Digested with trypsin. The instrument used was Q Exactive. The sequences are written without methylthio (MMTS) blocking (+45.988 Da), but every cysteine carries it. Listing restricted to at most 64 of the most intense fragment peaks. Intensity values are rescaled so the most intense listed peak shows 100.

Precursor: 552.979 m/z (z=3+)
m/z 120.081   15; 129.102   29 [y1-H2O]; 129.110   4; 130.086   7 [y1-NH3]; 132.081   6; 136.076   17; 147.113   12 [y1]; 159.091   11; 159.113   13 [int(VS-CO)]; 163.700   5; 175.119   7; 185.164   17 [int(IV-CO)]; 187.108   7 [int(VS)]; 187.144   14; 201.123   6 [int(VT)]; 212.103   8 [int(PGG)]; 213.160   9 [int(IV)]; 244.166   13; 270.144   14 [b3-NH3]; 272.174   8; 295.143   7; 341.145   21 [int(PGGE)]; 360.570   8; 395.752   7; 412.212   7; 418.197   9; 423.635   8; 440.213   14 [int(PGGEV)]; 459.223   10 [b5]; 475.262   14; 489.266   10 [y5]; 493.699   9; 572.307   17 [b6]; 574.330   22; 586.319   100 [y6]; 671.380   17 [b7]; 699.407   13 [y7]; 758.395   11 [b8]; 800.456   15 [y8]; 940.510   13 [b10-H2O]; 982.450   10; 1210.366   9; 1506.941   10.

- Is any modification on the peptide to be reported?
  No reportable modification.

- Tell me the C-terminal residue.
  Lysine (K)

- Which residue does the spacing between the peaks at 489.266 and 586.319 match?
  They sit 97.053 apart, and that matches proline (P) (residue mass 97.053).

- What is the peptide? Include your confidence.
  GTKGDIVSVTLPGGEVK
Assignment confidence: secure
Alternative assignments: none

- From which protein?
  Myosin heavy chain, muscle-like isoform X2 (LOC103524328, A0A3Q0JLG5), residues 55 to 71.

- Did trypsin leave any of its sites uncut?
  1 missed: after K3.

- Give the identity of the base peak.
  The peak at m/z 586.319 is y6: the last 6 residues (PGGEVK), charge 1+.

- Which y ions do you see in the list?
  y1, y5, y6, y7 and y8.